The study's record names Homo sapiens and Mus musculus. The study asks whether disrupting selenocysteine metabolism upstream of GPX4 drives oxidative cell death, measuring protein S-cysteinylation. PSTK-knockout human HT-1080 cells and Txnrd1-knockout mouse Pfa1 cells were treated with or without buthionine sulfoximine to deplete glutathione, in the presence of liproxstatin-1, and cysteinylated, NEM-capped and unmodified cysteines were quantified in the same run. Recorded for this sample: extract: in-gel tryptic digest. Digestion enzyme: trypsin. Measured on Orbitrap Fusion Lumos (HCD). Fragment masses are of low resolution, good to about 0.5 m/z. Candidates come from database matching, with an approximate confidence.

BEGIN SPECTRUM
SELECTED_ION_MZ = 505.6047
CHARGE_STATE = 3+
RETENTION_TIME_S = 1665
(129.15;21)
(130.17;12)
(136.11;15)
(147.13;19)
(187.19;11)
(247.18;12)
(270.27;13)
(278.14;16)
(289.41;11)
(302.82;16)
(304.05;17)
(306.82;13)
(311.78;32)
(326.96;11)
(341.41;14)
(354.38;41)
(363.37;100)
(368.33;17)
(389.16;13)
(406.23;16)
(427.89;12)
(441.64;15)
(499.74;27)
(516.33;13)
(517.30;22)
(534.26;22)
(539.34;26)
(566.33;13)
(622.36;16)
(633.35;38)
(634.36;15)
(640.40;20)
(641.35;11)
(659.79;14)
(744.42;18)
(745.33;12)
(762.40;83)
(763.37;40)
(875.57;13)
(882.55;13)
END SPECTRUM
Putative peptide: [Acetyl]-RKPDTIEVQQMK [0.70]; or RK[Acetyl]PDTIEVQQMK [0.15]
Same sequence; the site is what is uncertain.
Measured neutral mass: 1513.792 Da
Assigned peaks (first sequence):
129.15  y1-18
147.13  y1
270.27  b4^2
278.14  y2
368.33  b6-18^2
389.16  y3-17
406.23  y3
441.64  b7^2
499.74  p-18^3
517.30  y4-17
534.26  y4
539.34  b4
622.36  b5-18
633.35  y5
634.36  y5 iso1
640.40  b5
641.35  b5 iso1
744.42  y6-18
762.40  y6
763.37  y6 iso1
875.57  y7
882.55  b7